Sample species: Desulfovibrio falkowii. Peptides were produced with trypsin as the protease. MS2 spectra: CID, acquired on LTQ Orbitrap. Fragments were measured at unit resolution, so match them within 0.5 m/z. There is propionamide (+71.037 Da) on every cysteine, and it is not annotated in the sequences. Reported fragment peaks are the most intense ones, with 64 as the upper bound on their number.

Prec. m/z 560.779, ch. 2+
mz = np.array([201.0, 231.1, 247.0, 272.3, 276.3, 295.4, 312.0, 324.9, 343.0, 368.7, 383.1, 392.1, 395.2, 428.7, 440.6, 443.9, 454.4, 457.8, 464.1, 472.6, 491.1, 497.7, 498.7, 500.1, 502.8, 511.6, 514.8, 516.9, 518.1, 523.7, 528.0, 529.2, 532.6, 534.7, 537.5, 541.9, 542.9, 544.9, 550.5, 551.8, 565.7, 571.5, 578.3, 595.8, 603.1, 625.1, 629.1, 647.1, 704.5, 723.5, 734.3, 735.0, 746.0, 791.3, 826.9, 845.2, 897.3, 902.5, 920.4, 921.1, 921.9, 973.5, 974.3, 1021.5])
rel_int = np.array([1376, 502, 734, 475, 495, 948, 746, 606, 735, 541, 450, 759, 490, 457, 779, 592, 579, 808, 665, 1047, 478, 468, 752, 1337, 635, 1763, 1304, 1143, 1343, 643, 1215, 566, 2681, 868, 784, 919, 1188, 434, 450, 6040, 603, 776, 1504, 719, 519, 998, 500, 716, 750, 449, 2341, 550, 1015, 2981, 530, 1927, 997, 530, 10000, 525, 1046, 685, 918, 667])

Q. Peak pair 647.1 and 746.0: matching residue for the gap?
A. Gap 98.9: valine (V), residue mass 99.1.

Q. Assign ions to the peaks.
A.
603.1 → y5
734.3 → y6 +M
791.3 → y7 +G
920.4 → y8 +E
1021.5 → y9 +T
511.6 → y9++
201.0 → b2 +VT
518.1 → b5 +EGM
647.1 → b6 +E
746.0 → b7 +V
845.2 → b8 +V
974.3 → b9 +E
312.0 → b3-H2O
500.1 → b5-H2O
629.1 → b6-H2O
551.8 → parent-H2O++

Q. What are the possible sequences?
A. VTEGMEVVEK
Reliability: 0.99

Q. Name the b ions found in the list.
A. b2, b5, b6, b7, b8 and b9.

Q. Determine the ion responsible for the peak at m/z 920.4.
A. The ion y8 accounts for m/z 920.4: the last 8 residues (EGMEVVEK), charge 1+.

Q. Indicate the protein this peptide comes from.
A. Peptidyl-prolyl cis-trans isomerase (Defa_26560, A0ABQ0EBI6), residues 131 to 140.